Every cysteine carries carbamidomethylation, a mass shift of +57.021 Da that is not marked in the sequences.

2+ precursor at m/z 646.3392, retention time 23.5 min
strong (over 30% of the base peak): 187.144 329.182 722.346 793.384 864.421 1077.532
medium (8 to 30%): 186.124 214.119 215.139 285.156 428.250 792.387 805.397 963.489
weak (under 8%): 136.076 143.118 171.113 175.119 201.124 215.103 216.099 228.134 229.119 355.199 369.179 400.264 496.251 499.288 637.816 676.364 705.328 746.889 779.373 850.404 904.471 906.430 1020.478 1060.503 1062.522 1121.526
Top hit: TLNVAAPEASYR 99%
Chemical formula: C56H90N16O19; Precursor mass error: +5.4 ppm; Explained intensity: 83%; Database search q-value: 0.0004; Source protein: POF1B helix-loop-helix domain-containing protein (F2P81_024960, A0A6A4RRR3); Location: 28-39; Observed mass: 1290.664 Da; Order taken from the database: T1-L2, P7-E8, A9-Y11
Assignments: 136.08 -> Y immonium, 175.12 -> y1+, 186.12 -> internal NV-CO, 187.14 -> a2+, 214.12 -> internal NV, 215.14 -> b2+, 228.13 -> internal LN, 285.16 -> internal NVA, 329.18 -> b3+, 369.18 -> internal AAPE, 428.25 -> b4+, 496.25 -> y4+, 499.29 -> b5+, 637.82 -> precursor-NH3++, 722.35 -> y6+, 793.38 -> y7+, 864.42 -> y8+, 963.49 -> y9+, 1060.50 -> y10-NH3+, 1077.53 -> y10+
Looks chimeric with: GITNNPYDLER, charge 2, m/z 646.32; its peaks: 171.11 -> b2+, 792.39 -> y6+, 906.43 -> y7+, 1020.48 -> y8+, 1121.53 -> y9+

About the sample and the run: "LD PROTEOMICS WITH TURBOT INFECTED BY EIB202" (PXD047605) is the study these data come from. Organism: Scophthalmus maximus. Sample details: material: liver lipid droplets; time: 48 hours post-injection; treatment: PBS injection (control). Enzyme: trypsin. Fragmentation by HCD; spectra measured on Q Exactive HF.